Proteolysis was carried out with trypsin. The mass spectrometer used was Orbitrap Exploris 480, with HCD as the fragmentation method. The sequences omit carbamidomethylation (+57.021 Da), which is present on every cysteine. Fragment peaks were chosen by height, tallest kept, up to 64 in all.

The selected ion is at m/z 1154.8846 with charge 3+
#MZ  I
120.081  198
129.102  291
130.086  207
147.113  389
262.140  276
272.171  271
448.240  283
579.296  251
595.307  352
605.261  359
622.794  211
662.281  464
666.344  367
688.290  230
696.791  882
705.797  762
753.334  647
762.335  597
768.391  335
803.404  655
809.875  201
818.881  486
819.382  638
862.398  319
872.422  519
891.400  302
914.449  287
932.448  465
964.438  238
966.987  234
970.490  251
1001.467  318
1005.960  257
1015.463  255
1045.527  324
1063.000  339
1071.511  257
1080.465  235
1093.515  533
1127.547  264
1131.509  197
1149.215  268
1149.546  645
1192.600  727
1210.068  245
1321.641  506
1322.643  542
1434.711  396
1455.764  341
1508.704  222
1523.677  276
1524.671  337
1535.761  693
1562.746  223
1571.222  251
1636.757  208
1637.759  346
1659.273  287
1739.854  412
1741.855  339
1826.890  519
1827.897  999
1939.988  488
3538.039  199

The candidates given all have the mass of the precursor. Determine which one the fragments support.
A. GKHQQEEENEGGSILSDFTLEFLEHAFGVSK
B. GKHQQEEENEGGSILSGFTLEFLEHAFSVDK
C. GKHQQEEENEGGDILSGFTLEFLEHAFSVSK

B, which is GKHQQEEENEGGSILSGFTLEFLEHAFSVDK. Matched b and y ion counts: 15 for A, 29 for B and 5 for C.

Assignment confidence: 0.99
Annotated peaks: 120.081 = F immonium | 129.102 = y1-H2O | 130.086 = y1-NH3 | 147.113 = y1 | 262.140 = y2 | 448.240 = y4 | 579.296 = b5 | 595.307 = y5 | 605.261 = b10^2+ | 662.281 = b12^2+ | 666.344 = y6 | 696.791 = b13-H2O^2+ | 705.797 = b13^2+ | 753.334 = b14-H2O^2+ | 762.335 = b14^2+ | 768.391 = y13^2+ | 803.404 = y7 | 809.875 = b15-H2O^2+ | 818.881 = b15^2+ | 819.382 = b7-H2O | 862.398 = b16^2+ | 932.448 = y8 | 964.438 = b18^2+ | 970.490 = y17^2+ | 1005.960 = b19-H2O^2+ | 1045.527 = y9 | 1063.000 = b20-NH3^2+ | 1071.511 = b20^2+ | 1080.465 = b9 | 1149.215 = p-NH3^3+ | 1149.546 = p-NH3^3+ isotope | 1192.600 = y10 | 1321.641 = y11 | 1322.643 = y11 isotope | 1434.711 = y12 | 1523.677 = b14 | 1524.671 = b14 isotope | 1535.761 = y13 | 1636.757 = b15 | 1637.759 = b15 isotope | 1739.854 = y15 | 1826.890 = y16 | 1827.897 = y16 isotope | 1939.988 = y17